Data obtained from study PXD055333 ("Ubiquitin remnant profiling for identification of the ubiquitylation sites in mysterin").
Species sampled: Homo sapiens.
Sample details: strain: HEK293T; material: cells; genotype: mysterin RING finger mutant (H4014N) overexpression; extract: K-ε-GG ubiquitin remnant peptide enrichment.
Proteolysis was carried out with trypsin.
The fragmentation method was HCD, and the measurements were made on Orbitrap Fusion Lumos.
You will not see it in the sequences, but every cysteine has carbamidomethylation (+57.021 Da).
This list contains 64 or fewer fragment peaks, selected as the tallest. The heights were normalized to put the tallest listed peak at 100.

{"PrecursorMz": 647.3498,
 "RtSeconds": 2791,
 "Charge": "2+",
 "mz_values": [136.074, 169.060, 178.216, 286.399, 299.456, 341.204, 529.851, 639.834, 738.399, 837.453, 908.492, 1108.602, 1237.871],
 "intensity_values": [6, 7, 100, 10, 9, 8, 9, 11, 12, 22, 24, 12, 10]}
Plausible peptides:
  GQSLAVK(gg)SFSR, good, 90%
Modifications: a diglycine remnant of ubiquitin on K7 | Chemical formula: C55H92N18O18 | Calculated monoisotopic mass: 1292.6837 Da | Backbone bonds with an ion: 4 of 10 | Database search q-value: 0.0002 | Neutral mass: 1292.685 Da | Order not fixed by the main ion series: G1-Q2, S3-L4, K7-R11
Marked peaks:
738.40  y_5
837.45  y_6
908.49  y_7
1108.60  y_9
169.06  b_2-NH3